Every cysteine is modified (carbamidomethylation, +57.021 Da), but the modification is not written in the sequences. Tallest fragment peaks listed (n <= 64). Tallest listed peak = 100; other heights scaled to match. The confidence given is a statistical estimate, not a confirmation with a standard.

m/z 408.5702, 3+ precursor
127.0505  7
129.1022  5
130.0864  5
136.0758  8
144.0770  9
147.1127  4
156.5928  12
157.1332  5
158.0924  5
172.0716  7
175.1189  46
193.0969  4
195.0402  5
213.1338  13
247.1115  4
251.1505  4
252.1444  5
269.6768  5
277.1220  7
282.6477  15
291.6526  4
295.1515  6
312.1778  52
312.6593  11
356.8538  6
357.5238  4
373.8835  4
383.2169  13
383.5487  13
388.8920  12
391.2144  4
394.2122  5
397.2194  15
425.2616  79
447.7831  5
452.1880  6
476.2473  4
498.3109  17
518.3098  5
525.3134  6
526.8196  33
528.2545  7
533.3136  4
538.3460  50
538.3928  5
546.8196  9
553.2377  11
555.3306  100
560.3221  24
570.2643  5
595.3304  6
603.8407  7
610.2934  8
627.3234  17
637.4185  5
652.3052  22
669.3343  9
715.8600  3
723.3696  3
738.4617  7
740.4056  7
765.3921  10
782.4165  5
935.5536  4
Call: NGGTRTVLLHR (firm)
Modifications: none | Calculated monoisotopic mass: 1222.6895 Da | Explained intensity: 61% | Bonds covered: 10 of 10 | From protein: Large ribosomal subunit protein eL6 (LOC113503104, A0A7E5WJ27) | Residues: 80-90
Labelled peaks:
a2	144.0770
y2^2	156.5928
y1-NH3	158.0924
b2	172.0716
y1	175.1189
y3^2	213.1338
internal LH	251.1505
y4^2	269.6768
y2-NH3	295.1515
y2	312.1778
y3	425.2616
y7^2	447.7831
y8^2	498.3109
y9-NH3^2	518.3098
y9^2	526.8196
y4	538.3460
y10-NH3^2	546.8196
y10^2	555.3306
b6-NH3	570.2643
y5	637.4185
b7-NH3	669.3343
y6	738.4617
b8-NH3	782.4165

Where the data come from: Biological source: Trichoplusia ni. Recorded for this sample: strain: High Five cells; material: purified recombinant human UBR4/KCMF1/CALM1 complex with copurified insect proteins; extract: HisTrap affinity and size-exclusion purification. Protease: trypsin. Instrument = Orbitrap Exploris 480; fragmentation = HCD.